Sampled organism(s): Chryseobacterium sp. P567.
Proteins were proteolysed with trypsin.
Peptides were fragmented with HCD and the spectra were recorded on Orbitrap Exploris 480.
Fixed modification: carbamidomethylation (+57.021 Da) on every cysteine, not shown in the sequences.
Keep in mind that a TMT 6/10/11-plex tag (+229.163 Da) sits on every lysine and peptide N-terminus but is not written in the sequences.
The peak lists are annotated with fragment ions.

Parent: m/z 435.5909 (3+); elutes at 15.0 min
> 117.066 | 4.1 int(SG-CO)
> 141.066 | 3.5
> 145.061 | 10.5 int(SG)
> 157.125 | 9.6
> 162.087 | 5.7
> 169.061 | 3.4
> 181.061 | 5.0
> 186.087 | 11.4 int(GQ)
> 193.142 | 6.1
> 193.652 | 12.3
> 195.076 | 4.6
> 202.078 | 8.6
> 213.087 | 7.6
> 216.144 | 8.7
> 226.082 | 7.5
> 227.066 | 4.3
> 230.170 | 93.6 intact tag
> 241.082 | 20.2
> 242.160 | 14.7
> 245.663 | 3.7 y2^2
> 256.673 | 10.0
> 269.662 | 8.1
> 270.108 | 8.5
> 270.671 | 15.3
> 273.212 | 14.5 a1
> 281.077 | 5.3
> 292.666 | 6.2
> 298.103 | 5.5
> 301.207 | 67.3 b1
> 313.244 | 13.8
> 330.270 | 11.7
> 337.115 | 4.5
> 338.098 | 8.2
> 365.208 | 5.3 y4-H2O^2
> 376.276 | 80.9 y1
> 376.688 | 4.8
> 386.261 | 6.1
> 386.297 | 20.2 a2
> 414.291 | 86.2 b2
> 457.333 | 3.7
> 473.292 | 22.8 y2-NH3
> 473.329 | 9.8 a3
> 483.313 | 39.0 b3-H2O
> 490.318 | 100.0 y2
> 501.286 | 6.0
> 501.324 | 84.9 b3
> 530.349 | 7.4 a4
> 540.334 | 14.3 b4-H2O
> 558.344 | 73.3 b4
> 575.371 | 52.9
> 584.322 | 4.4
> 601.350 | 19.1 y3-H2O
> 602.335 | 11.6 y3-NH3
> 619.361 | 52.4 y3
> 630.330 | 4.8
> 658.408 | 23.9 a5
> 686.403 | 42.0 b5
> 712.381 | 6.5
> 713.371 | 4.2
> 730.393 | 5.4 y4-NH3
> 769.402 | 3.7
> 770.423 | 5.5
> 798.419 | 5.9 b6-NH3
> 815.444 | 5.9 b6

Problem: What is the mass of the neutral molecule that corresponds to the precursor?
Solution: (m/z − 1.00728) × 3 = 1303.751 Da.

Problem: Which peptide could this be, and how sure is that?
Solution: AISGQENK
Conf.: 99%

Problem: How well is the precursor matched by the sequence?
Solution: Using the theoretical m/z of 435.5907, one obtains an error of +0.5 ppm.

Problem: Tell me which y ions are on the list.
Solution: y1, y2 and y3.

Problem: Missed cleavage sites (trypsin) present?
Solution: No site was missed.